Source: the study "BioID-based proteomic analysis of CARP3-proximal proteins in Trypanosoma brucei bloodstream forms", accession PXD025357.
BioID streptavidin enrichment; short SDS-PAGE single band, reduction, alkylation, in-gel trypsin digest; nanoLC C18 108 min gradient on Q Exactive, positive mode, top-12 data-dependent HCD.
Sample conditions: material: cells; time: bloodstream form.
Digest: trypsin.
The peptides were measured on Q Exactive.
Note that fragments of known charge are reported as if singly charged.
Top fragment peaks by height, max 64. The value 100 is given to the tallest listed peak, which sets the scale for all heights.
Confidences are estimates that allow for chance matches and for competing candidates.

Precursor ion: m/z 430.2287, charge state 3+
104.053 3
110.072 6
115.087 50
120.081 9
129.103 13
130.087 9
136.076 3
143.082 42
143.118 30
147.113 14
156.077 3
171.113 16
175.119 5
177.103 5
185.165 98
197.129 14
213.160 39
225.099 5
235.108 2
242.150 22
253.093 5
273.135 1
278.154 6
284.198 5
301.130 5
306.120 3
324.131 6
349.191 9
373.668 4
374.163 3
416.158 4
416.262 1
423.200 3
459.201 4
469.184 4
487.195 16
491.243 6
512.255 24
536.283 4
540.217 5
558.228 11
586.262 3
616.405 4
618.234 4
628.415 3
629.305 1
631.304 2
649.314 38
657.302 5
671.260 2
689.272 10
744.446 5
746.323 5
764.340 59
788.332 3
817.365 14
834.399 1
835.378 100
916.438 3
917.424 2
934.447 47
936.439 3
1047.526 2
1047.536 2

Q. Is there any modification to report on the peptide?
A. Yes - deamidation on N7.

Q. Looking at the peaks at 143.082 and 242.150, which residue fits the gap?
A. The gap comes to 99.068. The residue that fits is valine (V), residue mass 99.068.

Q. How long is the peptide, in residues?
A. Residue count: 12.

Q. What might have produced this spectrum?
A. {"AAVIVAN[+0.9840]HYAMK": 0.99}

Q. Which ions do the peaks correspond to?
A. imm(M) = 104.053; imm(H) = 110.072; a2 = 115.087; y1-H2O = 129.103; y1-NH3 = 130.087; imm(Y) = 136.076; b2 = 143.082; internal AV-CO = 143.118; y1 = 147.113; internal AV = 171.113; internal VI-CO = 185.165; internal VI = 213.160; internal N[+0.9840]H-CO = 225.099; internal YA = 235.108; b3 = 242.150; internal N[+0.9840]H = 253.093; internal HY-CO = 273.135; y2 = 278.154; internal AVI = 284.198; internal HY = 301.130; internal AN[+0.9840]H = 324.131; y3 = 349.191; y6-NH3 2+ = 374.163; internal N[+0.9840]HY = 416.158; internal VAN[+0.9840]H = 423.200; internal AN[+0.9840]HY = 487.195; y4 = 512.255; y5 = 649.314; y6 = 764.340; y7 = 835.378; y8-NH3 = 917.424; y8 = 934.447; y9 = 1047.526